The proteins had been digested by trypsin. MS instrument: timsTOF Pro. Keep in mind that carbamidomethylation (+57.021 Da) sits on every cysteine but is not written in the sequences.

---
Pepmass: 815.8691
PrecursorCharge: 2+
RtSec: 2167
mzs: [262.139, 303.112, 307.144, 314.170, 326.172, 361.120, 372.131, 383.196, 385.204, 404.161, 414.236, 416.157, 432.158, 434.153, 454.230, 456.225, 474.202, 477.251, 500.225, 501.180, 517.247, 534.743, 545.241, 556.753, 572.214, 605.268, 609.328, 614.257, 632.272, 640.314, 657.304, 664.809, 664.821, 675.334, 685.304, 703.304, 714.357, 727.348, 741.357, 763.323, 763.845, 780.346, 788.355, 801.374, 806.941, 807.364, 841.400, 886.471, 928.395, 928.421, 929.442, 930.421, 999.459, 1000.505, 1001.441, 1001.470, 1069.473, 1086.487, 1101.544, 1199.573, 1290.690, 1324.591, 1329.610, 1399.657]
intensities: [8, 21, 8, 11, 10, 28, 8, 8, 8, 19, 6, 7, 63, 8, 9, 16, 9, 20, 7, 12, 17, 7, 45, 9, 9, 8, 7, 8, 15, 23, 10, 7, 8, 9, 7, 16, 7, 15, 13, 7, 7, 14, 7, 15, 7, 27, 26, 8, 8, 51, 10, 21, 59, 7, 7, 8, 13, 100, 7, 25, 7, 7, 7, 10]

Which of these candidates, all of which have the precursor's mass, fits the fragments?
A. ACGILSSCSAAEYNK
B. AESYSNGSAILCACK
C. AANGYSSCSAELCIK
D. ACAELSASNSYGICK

Option D. Match counts for b and y ions: 2 for A, 3 for B, 1 for C and 19 for D.

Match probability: 99%
Ion assignments:
1086.487	y10
432.158	b4
999.459	y9
928.421	y8
545.241	b5
361.120	CAE internal
807.364	p-NH3(2+)
841.400	y7
1199.573	y11
640.314	y5
303.112	b3
477.251	y4
404.161	a4
517.247	a5
703.304	b7
727.348	y6
632.272	b6
780.346	y14(2+)
1069.473	y10-NH3
314.170	AEL internal
1399.657	y13
474.202	CAEL internal
614.257	b6-H2O
307.144	y2
664.809	y12(2+)
534.743	y10-H2O(2+)
685.304	b7-H2O
500.225	y9(2+)
1324.591	b13